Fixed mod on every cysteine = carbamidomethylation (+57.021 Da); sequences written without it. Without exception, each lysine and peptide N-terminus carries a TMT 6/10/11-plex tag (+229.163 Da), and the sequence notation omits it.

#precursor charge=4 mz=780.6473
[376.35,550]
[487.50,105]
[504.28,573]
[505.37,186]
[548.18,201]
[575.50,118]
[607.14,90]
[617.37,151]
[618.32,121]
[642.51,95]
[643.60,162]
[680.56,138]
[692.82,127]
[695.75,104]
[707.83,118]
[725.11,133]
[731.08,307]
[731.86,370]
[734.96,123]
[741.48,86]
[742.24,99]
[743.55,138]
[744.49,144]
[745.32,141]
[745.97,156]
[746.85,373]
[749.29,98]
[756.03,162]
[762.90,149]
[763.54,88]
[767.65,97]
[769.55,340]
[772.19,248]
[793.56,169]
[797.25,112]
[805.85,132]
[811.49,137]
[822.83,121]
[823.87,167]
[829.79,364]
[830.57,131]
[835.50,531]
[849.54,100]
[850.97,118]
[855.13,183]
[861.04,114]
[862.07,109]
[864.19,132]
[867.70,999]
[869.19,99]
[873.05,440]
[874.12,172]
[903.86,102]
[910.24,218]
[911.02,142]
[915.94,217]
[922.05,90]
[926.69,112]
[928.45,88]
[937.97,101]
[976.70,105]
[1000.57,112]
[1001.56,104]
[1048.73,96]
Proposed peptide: TEDFYDIGLQVQNVGEDLAGALQK with a calcium ion in place of two protons (+37.947 Da); the site is not settled, probability 0.40
Annotation: y2 (504.28) | y1 (376.35) | y2 isotope (505.37) | y14 2+ (855.13) | y3 (617.37) | b14 2+ (926.69) | b6 (1000.57) | y12 2+ (741.48)

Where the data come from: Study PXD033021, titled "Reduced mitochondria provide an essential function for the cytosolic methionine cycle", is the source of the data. In terms of species, the sample is from Paratrimastix pyriformis. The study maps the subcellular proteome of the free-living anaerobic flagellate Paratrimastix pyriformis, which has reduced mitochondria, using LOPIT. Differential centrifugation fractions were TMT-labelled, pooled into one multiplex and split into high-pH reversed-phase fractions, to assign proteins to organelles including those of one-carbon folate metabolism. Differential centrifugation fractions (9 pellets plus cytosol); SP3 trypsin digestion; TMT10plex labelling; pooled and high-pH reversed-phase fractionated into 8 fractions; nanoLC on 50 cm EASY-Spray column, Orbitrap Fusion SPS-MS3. Conditions of this sample: material: cells; tmt channels: differential centrifugation subcellular fractions (LOPIT). Proteolytic enzyme: trypsin. Fragmentation: CID; instrument: Orbitrap Fusion. Low-resolution MS/MS; allow 0.5 m/z on fragment masses.